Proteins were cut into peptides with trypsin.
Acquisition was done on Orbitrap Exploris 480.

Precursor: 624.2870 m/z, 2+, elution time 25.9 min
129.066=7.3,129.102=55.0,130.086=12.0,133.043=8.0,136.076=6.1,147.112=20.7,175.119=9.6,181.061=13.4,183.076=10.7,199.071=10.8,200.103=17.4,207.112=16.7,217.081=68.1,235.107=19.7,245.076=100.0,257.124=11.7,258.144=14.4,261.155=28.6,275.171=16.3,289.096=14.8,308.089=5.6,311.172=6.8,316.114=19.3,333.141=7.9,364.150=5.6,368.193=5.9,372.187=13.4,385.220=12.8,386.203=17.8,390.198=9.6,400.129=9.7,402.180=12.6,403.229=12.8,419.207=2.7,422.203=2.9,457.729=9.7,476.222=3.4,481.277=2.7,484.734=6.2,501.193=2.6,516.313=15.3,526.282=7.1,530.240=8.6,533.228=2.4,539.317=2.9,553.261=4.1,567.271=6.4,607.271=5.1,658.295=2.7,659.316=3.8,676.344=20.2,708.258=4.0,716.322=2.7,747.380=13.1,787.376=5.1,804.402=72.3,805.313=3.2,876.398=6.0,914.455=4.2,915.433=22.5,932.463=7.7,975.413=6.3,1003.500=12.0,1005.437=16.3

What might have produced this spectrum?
{"DEAQGAC[+57.0215]LQQK": 0.99}

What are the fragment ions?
{"internal GA": 129.066, "y1-H2O": 129.102, "y1-NH3": 130.086, "imm. C(cam)": 133.043, "y1": 147.112, "internal AQ": 200.103, "a2": 217.081, "b2": 245.076, "internal QQ": 257.124, "y2-NH3": 258.144, "y2": 275.171, "internal GAC[+57.0215]": 289.096, "b3": 316.114, "y3-H2O": 385.220, "y3-NH3": 386.203, "internal C[+57.0215]LQ": 402.180, "y3": 403.229, "b5": 501.193, "y4": 516.313, "internal C[+57.0215]LQQ": 530.240, "y5-NH3": 659.316, "y5": 676.344, "y6": 747.380, "y7-NH3": 787.376, "y7": 804.402, "y8-NH3": 915.433, "y8": 932.463, "y9": 1003.500}

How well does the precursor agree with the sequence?
The calculated m/z is 624.2879, so the error is -1.4 ppm.

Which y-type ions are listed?
y1, y2, y3, y4, y5, y6, y7, y8 and y9.

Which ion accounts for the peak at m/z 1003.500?
m/z 1003.500 is y9: the last 9 residues (AQGACLQQK), charge 1+.

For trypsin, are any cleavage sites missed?
None.